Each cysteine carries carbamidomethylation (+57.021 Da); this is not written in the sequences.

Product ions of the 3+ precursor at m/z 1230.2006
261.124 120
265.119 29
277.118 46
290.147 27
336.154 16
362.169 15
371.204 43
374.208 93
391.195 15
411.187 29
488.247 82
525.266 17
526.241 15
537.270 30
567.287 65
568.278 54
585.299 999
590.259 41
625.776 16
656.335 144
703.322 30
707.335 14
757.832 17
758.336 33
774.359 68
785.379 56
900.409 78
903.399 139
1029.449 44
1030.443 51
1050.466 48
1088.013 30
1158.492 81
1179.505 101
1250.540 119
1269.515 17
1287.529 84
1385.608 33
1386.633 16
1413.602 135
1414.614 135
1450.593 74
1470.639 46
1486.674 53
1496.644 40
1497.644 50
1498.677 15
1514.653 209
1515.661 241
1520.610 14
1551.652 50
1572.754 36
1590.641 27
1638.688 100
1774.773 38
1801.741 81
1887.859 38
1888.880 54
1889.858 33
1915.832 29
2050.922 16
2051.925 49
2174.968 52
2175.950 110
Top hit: RVDTCAAEFEAYTPYLYSTYEEEDEAPPTDR
Conf.: firm, 99%
Formula: C161H230N38O60S; Theoretical neutral mass: 3687.5835 Da; Explained intensity: 87%; Bond coverage: 24 of 30; Protein match: Carbamoyl phosphate synthase large chain (carB, Q1D6Y8); Position in protein: 529-559
Peaks accounted for: 261.12: PY internal | 265.12: YT internal | 277.12: EF internal | 290.15: y2 | 336.15: AYT internal | 362.17: YTP internal | 371.20: b3 | 374.21: PYL internal | 391.20: y3 | 411.19: PPTD internal | 488.25: y4 | 537.27: PYLY internal | 567.29: y5-H2O | 568.28: y5-NH3 | 585.30: y5 | 590.26: b10++ | 625.78: b11++ | 656.34: y6 | 703.32: b6 | 757.83: b13++ | 774.36: b7 | 785.38: y7 | 900.41: y8 | 903.40: b8 | 1029.45: y9 | 1030.44: y17-H2O++ | 1050.47: b9 | 1158.49: y10 | 1179.51: b10 | 1250.54: b11 | 1269.52: y11-H2O | 1287.53: y11 | 1385.61: a12 | 1413.60: b12 | 1414.61: b12 iso1 | 1450.59: y12 | 1496.64: b13-H2O | 1497.64: b13-NH3 | 1514.65: b13 | 1515.66: b13 iso1 | 1551.65: y13 | 1638.69: y14 | 1774.77: b15 | 1801.74: y15 | 1887.86: b16 | 2050.92: b17 | 2174.97: y18

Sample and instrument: The sample is from Myxococcus xanthus DK 1622. Recorded for this sample: strain: DK1622 derivative. Digestion: trypsin. Instrument = Q Exactive.